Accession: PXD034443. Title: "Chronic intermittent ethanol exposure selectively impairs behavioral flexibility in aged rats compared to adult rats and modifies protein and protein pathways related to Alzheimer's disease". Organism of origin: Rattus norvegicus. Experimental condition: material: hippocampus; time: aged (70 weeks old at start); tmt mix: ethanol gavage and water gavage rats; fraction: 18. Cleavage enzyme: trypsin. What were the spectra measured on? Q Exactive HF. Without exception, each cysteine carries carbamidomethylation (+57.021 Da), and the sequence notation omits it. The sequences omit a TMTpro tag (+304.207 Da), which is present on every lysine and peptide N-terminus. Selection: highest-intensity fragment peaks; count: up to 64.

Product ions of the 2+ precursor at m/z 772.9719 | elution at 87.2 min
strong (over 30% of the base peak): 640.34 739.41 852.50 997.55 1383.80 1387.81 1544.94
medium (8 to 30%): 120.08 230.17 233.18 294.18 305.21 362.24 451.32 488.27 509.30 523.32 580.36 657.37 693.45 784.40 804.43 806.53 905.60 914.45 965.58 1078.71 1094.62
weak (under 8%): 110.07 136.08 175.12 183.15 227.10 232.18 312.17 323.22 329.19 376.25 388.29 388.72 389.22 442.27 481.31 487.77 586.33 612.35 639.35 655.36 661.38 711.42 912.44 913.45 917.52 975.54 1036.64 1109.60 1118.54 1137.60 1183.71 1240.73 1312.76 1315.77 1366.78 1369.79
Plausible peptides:
1. GFMVLIEK	0.99
Monoisotopic mass: 1543.9293 Da
Precursor mass error: -0.0 ppm
Backbone bonds with an ion: 7 of 7
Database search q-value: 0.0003
Residues whose order the peaks leave open: none
Fragment matches:
451.32,y1
580.36,y2
693.45,y3
806.53,y4
905.60,y5
1036.64,y6
1183.71,y7
362.24,b1
509.30,b2
640.34,b3
739.41,b4
852.50,b5
965.58,b6
1094.62,b7
481.31,a2
612.35,a3
711.42,a4
1544.94,prec
120.08,imm. F
305.21,cleaved tag